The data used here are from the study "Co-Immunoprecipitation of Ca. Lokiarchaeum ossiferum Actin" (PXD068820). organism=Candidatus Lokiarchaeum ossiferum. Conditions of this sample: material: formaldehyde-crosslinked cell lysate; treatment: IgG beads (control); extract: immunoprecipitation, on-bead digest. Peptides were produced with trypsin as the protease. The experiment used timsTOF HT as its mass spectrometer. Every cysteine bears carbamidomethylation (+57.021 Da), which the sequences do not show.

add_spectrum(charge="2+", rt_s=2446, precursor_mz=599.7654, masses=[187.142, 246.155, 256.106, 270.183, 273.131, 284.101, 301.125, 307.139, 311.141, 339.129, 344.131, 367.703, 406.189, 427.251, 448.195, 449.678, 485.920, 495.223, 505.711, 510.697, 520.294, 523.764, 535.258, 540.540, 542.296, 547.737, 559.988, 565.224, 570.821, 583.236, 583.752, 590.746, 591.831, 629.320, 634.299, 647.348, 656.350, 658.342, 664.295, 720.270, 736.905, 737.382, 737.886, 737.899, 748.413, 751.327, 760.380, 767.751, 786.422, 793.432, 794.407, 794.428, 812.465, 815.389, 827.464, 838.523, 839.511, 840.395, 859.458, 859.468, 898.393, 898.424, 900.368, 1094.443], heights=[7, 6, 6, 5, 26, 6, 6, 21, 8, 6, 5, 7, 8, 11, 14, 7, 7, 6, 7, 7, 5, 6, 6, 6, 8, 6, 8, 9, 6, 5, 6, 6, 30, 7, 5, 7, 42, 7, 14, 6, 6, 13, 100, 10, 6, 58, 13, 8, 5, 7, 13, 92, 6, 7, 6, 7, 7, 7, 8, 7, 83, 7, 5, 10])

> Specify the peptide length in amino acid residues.
Number of residues: 9.

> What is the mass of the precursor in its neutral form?
With 1.00728 as the proton mass, (m/z − 1.00728) × 2 = 1197.516 Da.

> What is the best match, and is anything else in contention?
- NWFSVEECK	0.99

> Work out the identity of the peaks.
a2 at 273.131, b2-NH3 at 284.101, b2 at 301.125, y2 at 307.139, b3 at 448.195, y4 at 565.224, parent-H2O++ at 590.746, b5 at 634.299, y5 at 664.295, y6 at 751.327, y7 at 898.393

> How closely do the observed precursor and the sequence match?
The calculated value is m/z 599.7635, and the resulting error is +3.2 ppm.

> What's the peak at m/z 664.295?
Assignment for m/z 664.295: y5, i.e. the last 5 residues (VEECK), charge 1+.

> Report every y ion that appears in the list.
y2, y4, y5, y6 and y7.